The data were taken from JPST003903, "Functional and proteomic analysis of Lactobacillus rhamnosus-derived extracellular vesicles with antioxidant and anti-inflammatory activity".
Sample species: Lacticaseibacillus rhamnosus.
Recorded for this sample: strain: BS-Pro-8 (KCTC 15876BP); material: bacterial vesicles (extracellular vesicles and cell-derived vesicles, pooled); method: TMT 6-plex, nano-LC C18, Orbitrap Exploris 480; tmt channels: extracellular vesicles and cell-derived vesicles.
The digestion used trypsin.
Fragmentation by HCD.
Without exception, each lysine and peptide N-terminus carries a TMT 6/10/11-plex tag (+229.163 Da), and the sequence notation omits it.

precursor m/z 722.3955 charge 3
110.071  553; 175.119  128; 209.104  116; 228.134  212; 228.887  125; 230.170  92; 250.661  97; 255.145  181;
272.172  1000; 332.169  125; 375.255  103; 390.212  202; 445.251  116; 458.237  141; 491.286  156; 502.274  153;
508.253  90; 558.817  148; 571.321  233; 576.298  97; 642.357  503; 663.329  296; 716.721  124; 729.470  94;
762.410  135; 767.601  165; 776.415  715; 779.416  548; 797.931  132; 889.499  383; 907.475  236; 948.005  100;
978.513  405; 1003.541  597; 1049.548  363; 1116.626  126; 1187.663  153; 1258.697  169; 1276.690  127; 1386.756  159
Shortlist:
1. QW[Dioxidation]SLLNLAAQHALGEPR (0.85)
Modifications: dioxidation on W2 | Precursor error: +2.5 ppm | Bond coverage: 14 of 16 | Precursor neutral mass: 2164.165 Da | Residues whose order the peaks leave open: Q1-W2, G14-E15
Interpreted peaks:
m/z 272.172: y2
m/z 776.415: b4
m/z 1003.541: b6
m/z 110.071: immonium H
m/z 779.416: y7
m/z 642.357: y6
m/z 978.513: y9
m/z 889.499: b5
m/z 1049.548: y10
m/z 663.329: b3
m/z 907.475: y8
m/z 571.321: y5
m/z 228.134: internal LN
m/z 390.212: y7 2+
m/z 255.145: y2-NH3
m/z 1258.697: b9
m/z 1386.756: b10
m/z 1187.663: b8
m/z 458.237: y4
m/z 762.410: b11 2+
m/z 797.931: b12 2+
m/z 175.119: y1
m/z 1116.626: b7
m/z 716.721: p-NH3 3+
m/z 209.104: internal HA
m/z 576.298: b2
m/z 230.170: whole tag